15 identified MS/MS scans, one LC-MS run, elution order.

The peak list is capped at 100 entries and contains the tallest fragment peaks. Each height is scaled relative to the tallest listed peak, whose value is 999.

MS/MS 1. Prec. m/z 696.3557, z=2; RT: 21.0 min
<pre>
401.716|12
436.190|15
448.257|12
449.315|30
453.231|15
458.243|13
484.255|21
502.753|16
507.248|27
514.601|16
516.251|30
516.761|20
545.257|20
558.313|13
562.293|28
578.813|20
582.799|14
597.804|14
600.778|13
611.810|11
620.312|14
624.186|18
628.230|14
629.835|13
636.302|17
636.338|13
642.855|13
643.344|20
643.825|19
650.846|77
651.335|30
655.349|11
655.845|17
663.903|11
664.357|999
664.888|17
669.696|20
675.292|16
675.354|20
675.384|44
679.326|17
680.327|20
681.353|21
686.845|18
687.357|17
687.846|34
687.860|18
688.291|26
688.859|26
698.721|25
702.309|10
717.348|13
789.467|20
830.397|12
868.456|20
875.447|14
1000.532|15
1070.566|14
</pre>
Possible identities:
  M(+15.99)ANRDLLNSVSR | 90%
Share of listed intensity explained: 13%; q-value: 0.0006; Protein: Annexin A7 (ANXA7, P20072); Position in protein: 361-372
Ions assigned: 448.26 y4 | 507.25 b9-H2O^2+ | 516.25 b9^2+ | 545.26 y5-NH3 | 562.29 y5 | 578.81 y10-NH3^2+ | 600.78 b11-NH3^2+ | 675.38 y6 | 687.36 parent-H2O^2+ | 687.85 parent-NH3^2+ | 687.86 parent-H2O^2+ M+1 | 717.35 b6

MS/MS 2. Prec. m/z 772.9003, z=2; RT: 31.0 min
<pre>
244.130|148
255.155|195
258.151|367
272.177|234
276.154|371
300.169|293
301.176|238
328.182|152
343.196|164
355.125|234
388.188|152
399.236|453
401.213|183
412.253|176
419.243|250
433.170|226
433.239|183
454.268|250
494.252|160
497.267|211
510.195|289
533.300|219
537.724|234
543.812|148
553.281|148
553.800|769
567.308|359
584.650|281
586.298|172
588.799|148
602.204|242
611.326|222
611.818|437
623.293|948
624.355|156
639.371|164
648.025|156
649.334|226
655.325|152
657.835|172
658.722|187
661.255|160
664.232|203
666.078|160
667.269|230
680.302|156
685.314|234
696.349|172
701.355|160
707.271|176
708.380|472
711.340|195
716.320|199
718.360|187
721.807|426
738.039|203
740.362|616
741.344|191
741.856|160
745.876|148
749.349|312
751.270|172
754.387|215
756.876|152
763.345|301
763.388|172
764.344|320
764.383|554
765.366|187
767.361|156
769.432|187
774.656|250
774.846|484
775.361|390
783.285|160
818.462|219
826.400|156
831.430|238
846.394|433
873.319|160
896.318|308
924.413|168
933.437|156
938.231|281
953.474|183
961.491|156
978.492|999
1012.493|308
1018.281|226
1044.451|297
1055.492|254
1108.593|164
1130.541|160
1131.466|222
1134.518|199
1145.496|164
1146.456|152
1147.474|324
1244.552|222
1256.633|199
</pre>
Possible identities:
  (-17.03)-QLVDKGPQYGTVEK | 90%
Share of listed intensity explained: 18%; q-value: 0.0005; Protein: Protein kinase C and casein kinase substrate in neurons 2 (PACSIN2, Q1RMR9); Position in protein: 68-81
Ions assigned: 276.15 y2 | 533.30 y5 | 553.80 y10^2+ | 567.31 b5 | 696.35 y6 | 708.38 y13-H2O^2+ | 764.38 parent-NH3^2+ | 831.43 b8-H2O | 978.49 y9 | 1012.49 b9

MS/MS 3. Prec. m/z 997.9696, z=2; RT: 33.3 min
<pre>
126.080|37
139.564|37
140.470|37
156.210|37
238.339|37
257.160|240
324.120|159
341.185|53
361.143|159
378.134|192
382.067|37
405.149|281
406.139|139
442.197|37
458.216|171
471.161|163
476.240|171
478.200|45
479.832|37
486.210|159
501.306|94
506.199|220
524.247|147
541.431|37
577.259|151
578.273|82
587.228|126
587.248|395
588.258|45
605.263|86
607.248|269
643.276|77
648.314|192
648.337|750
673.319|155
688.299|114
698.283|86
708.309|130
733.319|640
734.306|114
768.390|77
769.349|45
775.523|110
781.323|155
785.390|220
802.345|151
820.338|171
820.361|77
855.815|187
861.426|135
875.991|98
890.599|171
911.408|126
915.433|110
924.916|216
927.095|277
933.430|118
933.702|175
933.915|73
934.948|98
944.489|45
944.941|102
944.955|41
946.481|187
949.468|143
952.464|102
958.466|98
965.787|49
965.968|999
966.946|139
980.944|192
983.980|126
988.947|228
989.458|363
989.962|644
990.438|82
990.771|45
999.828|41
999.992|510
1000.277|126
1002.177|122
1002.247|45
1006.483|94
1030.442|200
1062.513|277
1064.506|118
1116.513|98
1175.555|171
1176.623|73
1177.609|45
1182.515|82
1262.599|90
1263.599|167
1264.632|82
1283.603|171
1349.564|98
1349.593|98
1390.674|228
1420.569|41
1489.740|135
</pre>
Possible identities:
  M(+15.99)QETVQSINYHPFEQK | 99%
Share of listed intensity explained: 44%; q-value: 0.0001; Protein: Olfactomedin 4 (OLFM4, F1MVJ8); Position in protein: 504-519
Ions assigned: 257.16 y2-H2O | 405.15 b3 | 442.20 b4-CH4SO | 478.20 a4 | 506.20 b4 | 587.25 b5-H2O | 605.26 b5 | 648.34 y5 | 733.32 b6 | 785.39 y6 | 802.35 b7-H2O | 820.36 b7 | 915.43 b8-H2O | 924.92 b15^2+ | 933.43 b8 | 965.97 parent-CH4SO^2+ | 988.95 parent-H2O^2+ | 989.46 parent-NH3^2+ | 989.96 parent-NH3^2+ M+1 | 1030.44 b9-NH3 | 1062.51 y8 | 1262.60 y10 | 1283.60 b11-CH4SO | 1390.67 y11 | 1489.74 y12

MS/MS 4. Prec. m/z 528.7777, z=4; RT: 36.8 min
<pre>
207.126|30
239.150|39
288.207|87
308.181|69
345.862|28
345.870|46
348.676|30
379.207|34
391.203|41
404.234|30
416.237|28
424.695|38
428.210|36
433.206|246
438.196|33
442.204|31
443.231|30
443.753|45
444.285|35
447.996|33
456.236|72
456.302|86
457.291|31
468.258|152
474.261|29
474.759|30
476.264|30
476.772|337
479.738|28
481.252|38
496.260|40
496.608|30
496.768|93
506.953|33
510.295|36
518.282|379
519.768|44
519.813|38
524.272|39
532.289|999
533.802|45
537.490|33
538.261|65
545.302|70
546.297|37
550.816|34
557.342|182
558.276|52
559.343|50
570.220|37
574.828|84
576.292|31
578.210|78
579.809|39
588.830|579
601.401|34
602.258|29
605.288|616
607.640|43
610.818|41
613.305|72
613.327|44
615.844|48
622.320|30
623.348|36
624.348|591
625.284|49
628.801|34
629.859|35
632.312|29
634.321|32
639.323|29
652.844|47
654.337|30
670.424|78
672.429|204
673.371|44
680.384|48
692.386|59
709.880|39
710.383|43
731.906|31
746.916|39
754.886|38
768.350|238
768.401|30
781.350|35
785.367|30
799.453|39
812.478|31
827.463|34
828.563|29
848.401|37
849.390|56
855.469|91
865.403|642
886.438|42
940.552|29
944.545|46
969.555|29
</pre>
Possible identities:
  AHVETLRQQLAPYSDDLR | 99%
Share of listed intensity explained: 50%; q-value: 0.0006; Protein: Apolipoprotein A-I (APOA1, P15497); Position in protein: 177-194
Ions assigned: 288.21 y2 | 404.23 b7^2+ | 424.70 y7-NH3^2+ | 433.21 y7^2+ | 468.26 b8^2+ | 524.27 parent-H2O^4+ | 532.29 b9^2+ | 538.26 b5 | 578.21 internal PYSDD | 588.83 b10^2+ | 605.29 y5 | 615.84 b11-NH3^2+ | 624.35 b11^2+ | 768.35 y6 | 865.40 y7

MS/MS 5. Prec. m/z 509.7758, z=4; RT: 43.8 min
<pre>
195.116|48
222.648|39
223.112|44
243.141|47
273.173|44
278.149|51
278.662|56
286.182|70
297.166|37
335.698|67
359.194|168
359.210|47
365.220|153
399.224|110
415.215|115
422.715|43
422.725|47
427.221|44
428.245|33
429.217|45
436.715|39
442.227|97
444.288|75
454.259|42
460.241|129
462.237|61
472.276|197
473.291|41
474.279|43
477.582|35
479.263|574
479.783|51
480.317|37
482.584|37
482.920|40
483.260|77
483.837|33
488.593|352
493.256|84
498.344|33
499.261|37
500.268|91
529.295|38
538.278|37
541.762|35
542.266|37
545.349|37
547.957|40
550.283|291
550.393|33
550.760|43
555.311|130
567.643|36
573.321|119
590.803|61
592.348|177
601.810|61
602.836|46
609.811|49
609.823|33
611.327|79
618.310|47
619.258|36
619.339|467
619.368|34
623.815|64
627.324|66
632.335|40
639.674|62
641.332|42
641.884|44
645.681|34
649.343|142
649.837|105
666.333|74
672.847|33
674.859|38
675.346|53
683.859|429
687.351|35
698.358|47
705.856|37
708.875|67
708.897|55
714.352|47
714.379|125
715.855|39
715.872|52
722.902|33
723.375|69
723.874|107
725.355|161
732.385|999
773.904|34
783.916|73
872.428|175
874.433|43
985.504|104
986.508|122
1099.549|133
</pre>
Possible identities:
  TKELTPEVRENFINFAK | 99%
Share of listed intensity explained: 50%; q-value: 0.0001; Protein: Lipocalin 2 (LCN2, E1B6Z6); Position in protein: 178-194
Ions assigned: 335.70 b6^2+ | 359.19 b3 | 365.22 y3 | 427.22 internal TPEV | 462.24 y4-NH3 | 472.28 b4 | 479.26 y4 | 488.59 y12^3+ | 499.26 internal VREN | 555.31 b5-H2O | 573.32 b5 | 592.35 y5 | 619.34 y10^2+ | 645.68 y16^3+ | 649.34 b11^2+ | 674.86 y11-H2O^2+ | 675.35 y11-NH3^2+ | 683.86 y11^2+ | 723.38 y12-H2O^2+ | 723.87 y12-NH3^2+ | 725.36 internal PEVREN | 732.39 y12^2+ | 773.90 y13-H2O^2+

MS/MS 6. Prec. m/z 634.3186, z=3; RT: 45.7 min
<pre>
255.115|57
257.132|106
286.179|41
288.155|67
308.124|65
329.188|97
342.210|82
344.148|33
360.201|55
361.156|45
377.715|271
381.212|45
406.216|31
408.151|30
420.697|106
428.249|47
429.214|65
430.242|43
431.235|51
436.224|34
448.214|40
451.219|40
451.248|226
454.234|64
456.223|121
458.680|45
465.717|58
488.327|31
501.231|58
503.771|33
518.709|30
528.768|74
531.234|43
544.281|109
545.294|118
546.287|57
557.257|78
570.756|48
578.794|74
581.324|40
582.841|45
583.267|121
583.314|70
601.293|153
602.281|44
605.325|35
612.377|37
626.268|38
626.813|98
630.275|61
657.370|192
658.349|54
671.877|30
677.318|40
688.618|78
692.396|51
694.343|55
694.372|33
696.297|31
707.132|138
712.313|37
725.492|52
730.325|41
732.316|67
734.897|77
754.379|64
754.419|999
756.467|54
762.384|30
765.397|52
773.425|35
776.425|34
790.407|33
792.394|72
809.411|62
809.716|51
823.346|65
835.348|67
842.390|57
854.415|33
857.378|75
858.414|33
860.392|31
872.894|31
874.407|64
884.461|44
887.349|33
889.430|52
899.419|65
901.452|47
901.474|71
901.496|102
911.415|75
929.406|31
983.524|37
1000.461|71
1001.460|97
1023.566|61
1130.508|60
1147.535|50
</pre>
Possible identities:
  QLETEEQAAFPLGGASPR | 90%
Share of listed intensity explained: 38%; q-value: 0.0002
Ions assigned: 329.19 y7^2+ | 377.72 y8^2+ | 430.24 y4 | 451.25 y9^2+ | 454.23 b4-H2O | 544.28 y6 | 583.27 b5-H2O | 601.29 b5 | 657.37 y7 | 712.31 b6-H2O | 730.33 b6 | 754.42 y8 | 884.46 y9-NH3 | 901.50 y9 | 911.42 b8-H2O | 1000.46 b9 | 1130.51 b10-NH3 | 1147.54 b10

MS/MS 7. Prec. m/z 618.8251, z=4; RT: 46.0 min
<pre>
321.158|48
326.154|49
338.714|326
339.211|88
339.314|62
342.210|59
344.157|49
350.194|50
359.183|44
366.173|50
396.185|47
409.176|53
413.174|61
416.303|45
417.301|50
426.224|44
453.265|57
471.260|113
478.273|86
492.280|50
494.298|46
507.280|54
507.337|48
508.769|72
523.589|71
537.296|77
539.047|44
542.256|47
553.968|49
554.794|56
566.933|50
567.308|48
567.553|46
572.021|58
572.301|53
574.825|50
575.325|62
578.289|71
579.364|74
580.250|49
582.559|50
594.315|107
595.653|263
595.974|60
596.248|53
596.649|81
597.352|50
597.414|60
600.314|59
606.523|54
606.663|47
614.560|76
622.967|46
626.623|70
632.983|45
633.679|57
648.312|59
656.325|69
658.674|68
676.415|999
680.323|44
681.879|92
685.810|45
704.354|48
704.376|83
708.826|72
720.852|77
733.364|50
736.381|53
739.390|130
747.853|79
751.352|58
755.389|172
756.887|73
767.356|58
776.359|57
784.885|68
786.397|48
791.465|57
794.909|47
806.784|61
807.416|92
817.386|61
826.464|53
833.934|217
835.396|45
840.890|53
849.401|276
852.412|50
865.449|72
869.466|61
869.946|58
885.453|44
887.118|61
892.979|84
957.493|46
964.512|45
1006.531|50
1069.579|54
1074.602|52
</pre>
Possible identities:
  WAHLDIAGVM(+15.99)TNKDEVPYLRK | 90%
Share of listed intensity explained: 31%; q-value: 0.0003; Protein: Cytosol aminopeptidase (LAP3, P00727); Position in protein: 477-497
Ions assigned: 338.71 y5^2+ | 416.30 y3 | 523.59 b14^3+ | 579.36 y4 | 614.56 parent-NH3^4+ | 676.42 y5 | 681.88 y11^2+ | 736.38 b6 | 755.39 y12^2+ | 776.36 b14-NH3^2+ | 784.89 b14^2+ | 807.42 b7 | 840.89 b15-NH3^2+ | 849.40 b15^2+

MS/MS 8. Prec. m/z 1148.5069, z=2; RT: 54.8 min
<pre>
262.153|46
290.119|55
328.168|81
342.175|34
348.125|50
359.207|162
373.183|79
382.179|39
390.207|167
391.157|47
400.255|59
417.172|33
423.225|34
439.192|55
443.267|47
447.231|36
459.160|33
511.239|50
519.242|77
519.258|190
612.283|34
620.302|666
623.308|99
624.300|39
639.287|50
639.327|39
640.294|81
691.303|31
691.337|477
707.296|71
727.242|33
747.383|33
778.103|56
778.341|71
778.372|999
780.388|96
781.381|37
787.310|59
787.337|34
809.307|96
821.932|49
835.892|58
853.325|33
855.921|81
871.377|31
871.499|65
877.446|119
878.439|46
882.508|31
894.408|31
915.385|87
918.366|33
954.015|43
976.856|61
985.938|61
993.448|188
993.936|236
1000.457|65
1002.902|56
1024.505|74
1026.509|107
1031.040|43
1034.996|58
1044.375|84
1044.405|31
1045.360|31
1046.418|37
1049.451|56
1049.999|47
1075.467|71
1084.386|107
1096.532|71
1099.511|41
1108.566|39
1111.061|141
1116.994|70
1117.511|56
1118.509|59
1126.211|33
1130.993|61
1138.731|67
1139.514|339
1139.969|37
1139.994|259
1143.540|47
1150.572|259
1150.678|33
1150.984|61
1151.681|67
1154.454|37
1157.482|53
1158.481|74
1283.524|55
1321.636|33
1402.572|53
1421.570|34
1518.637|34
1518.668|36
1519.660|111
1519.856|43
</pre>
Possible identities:
  FYQAEM(+15.99)EELDFVSATEQSR | 99%
Share of listed intensity explained: 45%; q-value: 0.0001; Protein: Serpin B6 (SERPINB6, O02739); Position in protein: 114-132
Ions assigned: 262.15 y2 | 348.13 internal AEM(+15.99) | 373.18 y3-NH3 | 390.21 y3 | 439.19 b3 | 519.26 y4 | 620.30 y5 | 639.29 b5 | 691.34 y6 | 778.37 y7 | 877.45 y8 | 993.45 y17^2+ | 1024.51 y9 | 1044.41 b8 | 1139.51 y10 | 1139.99 parent-NH3^2+ | 1157.48 b9 | 1158.48 b9 M+1 | 1402.57 b11-NH3 | 1518.64 b12

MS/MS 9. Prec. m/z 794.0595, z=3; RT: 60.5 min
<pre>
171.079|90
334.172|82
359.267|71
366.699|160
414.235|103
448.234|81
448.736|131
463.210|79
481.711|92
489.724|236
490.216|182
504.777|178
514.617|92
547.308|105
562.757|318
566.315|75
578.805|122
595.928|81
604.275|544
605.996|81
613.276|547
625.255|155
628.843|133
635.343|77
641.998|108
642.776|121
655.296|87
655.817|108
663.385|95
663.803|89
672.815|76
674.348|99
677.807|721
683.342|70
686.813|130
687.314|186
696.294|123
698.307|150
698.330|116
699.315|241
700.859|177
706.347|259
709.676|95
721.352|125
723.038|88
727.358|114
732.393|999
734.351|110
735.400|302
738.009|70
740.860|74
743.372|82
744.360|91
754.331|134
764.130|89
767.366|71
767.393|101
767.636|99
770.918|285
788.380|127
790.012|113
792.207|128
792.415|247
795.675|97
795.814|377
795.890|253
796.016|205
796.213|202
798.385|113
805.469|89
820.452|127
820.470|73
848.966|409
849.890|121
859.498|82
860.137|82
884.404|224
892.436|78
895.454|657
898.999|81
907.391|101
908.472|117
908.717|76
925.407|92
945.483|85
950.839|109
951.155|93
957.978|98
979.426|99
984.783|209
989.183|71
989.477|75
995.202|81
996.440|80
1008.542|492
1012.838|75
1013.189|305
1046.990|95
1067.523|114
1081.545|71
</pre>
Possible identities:
  FVSGSM(+15.99)AGATAQTFIYPM(+15.99)EVLK | 99%
Share of listed intensity explained: 23%; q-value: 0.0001; Protein: Mitochondrial adenyl nucleotide antiporter SLC25A24 (SLC25A24, A5PJZ1); Position in protein: 292-313
Ions assigned: 334.17 b3 | 359.27 y3 | 366.70 y6^2+ | 448.23 y7^2+ | 504.78 y8^2+ | 625.26 b6 | 628.84 y10^2+ | 635.34 y5 | 696.29 b7 | 732.39 y6 | 788.38 parent-NH3^3+ | 895.45 y7 | 907.39 b10-H2O | 925.41 b10 | 996.44 b11 | 1008.54 y8 | 1067.52 y20^2+

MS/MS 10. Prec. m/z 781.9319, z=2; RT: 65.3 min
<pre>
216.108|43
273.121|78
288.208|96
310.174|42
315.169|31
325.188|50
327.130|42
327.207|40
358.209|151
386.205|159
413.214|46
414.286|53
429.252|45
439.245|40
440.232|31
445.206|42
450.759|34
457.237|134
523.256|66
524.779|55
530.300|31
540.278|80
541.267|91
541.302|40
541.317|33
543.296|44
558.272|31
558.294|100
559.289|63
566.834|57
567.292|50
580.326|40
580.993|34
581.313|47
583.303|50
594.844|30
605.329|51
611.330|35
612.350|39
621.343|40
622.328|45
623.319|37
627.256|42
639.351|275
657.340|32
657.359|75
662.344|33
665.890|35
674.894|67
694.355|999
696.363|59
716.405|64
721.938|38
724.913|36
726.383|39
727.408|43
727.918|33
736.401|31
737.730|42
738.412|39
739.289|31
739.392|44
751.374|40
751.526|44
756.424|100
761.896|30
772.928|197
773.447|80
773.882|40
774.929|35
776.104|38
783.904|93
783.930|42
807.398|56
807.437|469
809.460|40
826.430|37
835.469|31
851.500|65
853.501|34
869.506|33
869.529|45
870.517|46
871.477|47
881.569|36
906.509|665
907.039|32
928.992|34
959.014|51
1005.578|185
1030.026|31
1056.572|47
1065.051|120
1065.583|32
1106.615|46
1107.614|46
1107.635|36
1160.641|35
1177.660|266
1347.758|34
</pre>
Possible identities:
  NTGIATVVLGAYDLR | 99%
Share of listed intensity explained: 59%; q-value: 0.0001; Protein: Azurocidin (AZU1, A0AAA9RU90); Position in protein: 279-293
Ions assigned: 273.12 b3 | 288.21 y2 | 358.21 a4 | 386.21 b4 | 457.24 b5 | 540.28 b6-H2O | 541.27 b6-NH3 | 558.29 b6 | 580.33 y11-H2O^2+ | 639.35 b7-H2O | 657.36 b7 | 694.36 y6 | 716.41 y14-NH3^2+ | 724.91 y14^2+ | 738.41 b8-H2O | 739.39 b8-NH3 | 756.42 b8 | 772.93 parent-H2O^2+ | 807.44 y7 | 851.50 b9-H2O | 869.51 b9 | 906.51 y8 | 1005.58 y9 | 1106.62 y10 | 1107.61 y10 M+1 | 1160.64 b12 | 1177.66 y11 | 1347.76 y13

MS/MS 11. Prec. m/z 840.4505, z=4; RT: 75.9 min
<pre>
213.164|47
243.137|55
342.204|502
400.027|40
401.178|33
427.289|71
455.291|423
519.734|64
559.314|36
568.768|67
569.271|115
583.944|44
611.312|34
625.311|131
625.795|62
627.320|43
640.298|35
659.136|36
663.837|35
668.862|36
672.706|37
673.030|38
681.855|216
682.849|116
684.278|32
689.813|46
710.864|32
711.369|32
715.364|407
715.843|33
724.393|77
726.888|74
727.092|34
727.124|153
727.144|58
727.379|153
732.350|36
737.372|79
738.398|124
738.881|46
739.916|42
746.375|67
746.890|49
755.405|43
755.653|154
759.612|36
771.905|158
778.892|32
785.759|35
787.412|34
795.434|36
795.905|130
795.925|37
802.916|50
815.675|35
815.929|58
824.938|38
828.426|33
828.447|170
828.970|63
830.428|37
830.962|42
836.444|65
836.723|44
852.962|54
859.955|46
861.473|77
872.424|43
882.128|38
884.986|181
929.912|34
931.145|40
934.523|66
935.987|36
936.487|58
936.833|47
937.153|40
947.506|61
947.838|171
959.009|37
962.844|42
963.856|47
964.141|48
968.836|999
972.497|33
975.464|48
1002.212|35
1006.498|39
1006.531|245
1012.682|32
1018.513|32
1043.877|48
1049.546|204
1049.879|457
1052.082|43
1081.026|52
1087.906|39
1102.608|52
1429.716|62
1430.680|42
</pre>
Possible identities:
  VLELPYEGKDLSM(+15.99)VILLPDDIQDEATGLKK | 90%
Share of listed intensity explained: 51%; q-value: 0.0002; Protein: Leukocyte elastase inhibitor (SERPINB1, Q1JPB0); Position in protein: 215-244
Ions assigned: 342.20 b3 | 427.29 a4 | 455.29 b4 | 715.36 y13^2+ | 737.37 b13-H2O^2+ | 746.38 b13^2+ | 771.91 y14^2+ | 787.41 y28^4+ | 795.91 b14^2+ | 828.45 y15^2+ | 861.47 y8 | 882.13 y24^3+ | 884.99 y16^2+ | 934.52 y17^2+ | 936.49 y25^3+ | 968.84 y26^3+ | 972.50 y9-NH3 | 1006.53 y27^3+ | 1049.55 y28^3+ | 1049.88 y28^3+ M+1 | 1102.61 y10 | 1429.72 y13

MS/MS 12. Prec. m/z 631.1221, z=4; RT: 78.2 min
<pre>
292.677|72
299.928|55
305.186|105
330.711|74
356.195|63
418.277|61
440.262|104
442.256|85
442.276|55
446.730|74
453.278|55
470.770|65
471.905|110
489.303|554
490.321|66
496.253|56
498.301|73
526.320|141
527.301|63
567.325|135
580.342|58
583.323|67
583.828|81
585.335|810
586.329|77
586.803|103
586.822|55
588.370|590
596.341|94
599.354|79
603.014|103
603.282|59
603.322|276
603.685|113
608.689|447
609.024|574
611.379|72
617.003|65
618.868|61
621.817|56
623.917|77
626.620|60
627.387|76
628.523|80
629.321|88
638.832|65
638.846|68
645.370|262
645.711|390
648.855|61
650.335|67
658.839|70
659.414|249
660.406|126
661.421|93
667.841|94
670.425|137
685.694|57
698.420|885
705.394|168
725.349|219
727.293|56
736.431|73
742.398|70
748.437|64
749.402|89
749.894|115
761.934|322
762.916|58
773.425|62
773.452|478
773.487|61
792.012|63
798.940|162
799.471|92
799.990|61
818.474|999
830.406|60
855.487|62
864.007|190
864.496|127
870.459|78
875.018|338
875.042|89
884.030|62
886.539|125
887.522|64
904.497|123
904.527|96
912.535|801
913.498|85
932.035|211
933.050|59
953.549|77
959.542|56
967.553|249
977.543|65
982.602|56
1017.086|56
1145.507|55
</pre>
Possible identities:
  RLLDSLPEDTRLILLNAVALSAK | 99%
Share of listed intensity explained: 60%; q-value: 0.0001
Ions assigned: 305.19 y3 | 356.20 internal NAVA | 489.30 y5 | 498.30 b4 | 567.33 b5-H2O | 585.34 b5 | 588.37 y6 | 608.69 y17^3+ | 609.02 y17^3+ M+1 | 626.62 parent-H2O^4+ | 645.37 b17^3+ | 648.86 b11^2+ | 659.41 y7 | 670.43 a6 | 698.42 b6 | 705.39 b12^2+ | 761.93 b13^2+ | 773.45 y8 | 799.47 y15^2+ | 818.47 b14^2+ | 855.49 y16-NH3^2+ | 864.01 y16^2+ | 875.02 b15^2+ | 886.54 y9 | 912.54 y17^2+ | 932.04 b16^2+ | 967.55 b17^2+ | 982.60 y10-NH3 | 1017.09 b18^2+

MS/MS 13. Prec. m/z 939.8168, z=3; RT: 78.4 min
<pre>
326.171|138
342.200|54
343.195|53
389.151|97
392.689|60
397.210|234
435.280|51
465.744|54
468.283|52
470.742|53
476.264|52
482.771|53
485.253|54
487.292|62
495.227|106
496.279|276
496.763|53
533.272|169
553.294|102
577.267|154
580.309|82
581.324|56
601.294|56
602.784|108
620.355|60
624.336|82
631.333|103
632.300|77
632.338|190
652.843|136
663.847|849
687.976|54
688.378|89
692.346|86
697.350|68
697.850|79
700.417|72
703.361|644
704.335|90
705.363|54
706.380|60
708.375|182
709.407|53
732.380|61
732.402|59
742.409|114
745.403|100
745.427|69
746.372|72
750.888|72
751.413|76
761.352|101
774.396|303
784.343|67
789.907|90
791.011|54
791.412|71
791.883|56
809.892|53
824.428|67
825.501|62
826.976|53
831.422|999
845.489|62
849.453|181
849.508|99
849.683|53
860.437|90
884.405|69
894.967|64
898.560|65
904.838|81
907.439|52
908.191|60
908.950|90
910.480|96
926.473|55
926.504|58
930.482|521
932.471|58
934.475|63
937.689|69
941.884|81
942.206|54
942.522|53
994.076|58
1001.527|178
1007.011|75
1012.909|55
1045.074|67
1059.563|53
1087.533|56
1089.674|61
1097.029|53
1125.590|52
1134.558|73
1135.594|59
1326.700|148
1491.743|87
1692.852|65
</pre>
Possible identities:
  FGSAVAVLDFNVDGVPDLAVGAPSVGSEK | 90%
Share of listed intensity explained: 46%; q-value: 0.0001; Protein: Phosphatidylinositol-glycan-specific phospholipase D (GPLD1, P80109); Position in protein: 449-477
Ions assigned: 326.17 internal PDL | 397.21 internal PDLA | 465.74 y10^2+ | 496.28 internal PDLAV | 533.27 b6 | 553.29 internal PDLAVG | 632.34 b7 | 663.85 y14^2+ | 703.36 y7 | 745.43 b8 | 774.40 y8 | 831.42 y9 | 860.44 b9 | 930.48 y10 | 1001.53 y11 | 1134.56 y23-NH3^2+ | 1326.70 y14 | 1491.74 b15

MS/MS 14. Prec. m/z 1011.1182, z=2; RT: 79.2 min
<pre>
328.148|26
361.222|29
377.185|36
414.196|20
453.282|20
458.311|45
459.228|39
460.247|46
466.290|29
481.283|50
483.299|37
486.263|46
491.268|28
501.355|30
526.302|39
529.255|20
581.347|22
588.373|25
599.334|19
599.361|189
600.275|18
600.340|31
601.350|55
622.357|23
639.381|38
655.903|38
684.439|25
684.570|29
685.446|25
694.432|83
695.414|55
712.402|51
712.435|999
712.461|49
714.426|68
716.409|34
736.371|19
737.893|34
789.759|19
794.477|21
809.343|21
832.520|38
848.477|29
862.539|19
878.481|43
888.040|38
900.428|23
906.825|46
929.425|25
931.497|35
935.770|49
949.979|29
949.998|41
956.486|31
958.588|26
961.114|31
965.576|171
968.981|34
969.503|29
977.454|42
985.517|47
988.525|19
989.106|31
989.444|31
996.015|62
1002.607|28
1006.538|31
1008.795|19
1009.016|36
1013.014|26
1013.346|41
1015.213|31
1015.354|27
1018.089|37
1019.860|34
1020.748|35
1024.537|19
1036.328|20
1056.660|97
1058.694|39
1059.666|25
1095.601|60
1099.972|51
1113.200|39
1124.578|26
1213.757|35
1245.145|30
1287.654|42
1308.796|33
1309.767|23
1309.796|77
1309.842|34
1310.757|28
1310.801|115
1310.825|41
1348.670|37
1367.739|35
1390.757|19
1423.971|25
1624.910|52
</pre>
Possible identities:
  TKQQLIPGVPFLLQALVR | 90%
Share of listed intensity explained: 43%; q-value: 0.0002
Ions assigned: 458.31 y4 | 483.30 b9^2+ | 486.26 b4 | 581.35 b5-H2O | 599.36 b5 | 684.44 a6 | 694.43 b6-H2O | 695.41 b6-NH3 | 712.44 b6 | 832.52 y15^2+ | 888.04 y16-NH3^2+ | 965.58 b9 | 1002.61 parent-NH3^2+ | 1056.66 y9 | 1309.80 y12 | 1310.80 y12 M+1

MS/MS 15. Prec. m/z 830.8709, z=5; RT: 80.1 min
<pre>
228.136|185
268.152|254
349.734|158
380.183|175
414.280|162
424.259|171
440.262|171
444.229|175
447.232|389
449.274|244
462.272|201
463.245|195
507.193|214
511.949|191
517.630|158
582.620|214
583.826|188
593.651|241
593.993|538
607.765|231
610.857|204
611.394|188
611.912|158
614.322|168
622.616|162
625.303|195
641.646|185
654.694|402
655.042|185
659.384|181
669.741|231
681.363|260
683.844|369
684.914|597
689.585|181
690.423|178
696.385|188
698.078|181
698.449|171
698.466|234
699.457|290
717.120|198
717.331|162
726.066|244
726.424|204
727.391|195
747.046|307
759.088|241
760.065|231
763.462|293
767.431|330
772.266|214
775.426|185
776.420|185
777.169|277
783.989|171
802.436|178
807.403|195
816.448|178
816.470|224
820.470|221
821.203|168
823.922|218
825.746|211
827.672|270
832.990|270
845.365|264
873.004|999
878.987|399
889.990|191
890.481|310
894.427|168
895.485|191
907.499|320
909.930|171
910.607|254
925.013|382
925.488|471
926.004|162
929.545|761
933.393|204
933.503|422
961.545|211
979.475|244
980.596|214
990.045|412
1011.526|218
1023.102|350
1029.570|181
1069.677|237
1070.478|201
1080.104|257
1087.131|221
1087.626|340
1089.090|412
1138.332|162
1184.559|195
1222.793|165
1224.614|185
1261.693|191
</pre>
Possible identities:
  LLLELKHSDIGPFSVESLQSVINYVM(+15.99)PTIVLPVINKK | 90%
Share of listed intensity explained: 22%; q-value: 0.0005; Protein: Bactericidal permeability-increasing protein (BPI, P17453); Position in protein: 410-446
Ions assigned: 349.73 y6^2+ | 517.63 b14^3+ | 593.65 b16^3+ | 611.39 y11^2+ | 684.91 y12^2+ | 698.45 y6 | 767.43 b14-NH3^2+ | 816.47 b15-H2O^2+ | 873.00 y15^2+ | 889.99 b16^2+ | 910.61 y8 | 929.55 y16^2+ | 933.50 b17^2+ | 990.05 b18^2+ | 1089.09 b20-NH3^2+

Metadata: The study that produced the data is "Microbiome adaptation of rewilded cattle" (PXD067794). Biological source: Bos taurus. Microbial cells washed off faeces with tert-butanol/Tween buffer, bead-beaten in SDS lysis buffer, cleaned by SDS-PAGE, in-gel trypsin digestion; nano-LC-MS/MS on a timsTOF Pro. Experimental condition: material: feces; setting: rewilded free-ranging herd, forest and coastal foraging; extract: microbial cell protein, in-gel tryptic digest. Digestion: trypsin. Acquisition instrument: timsTOF Pro.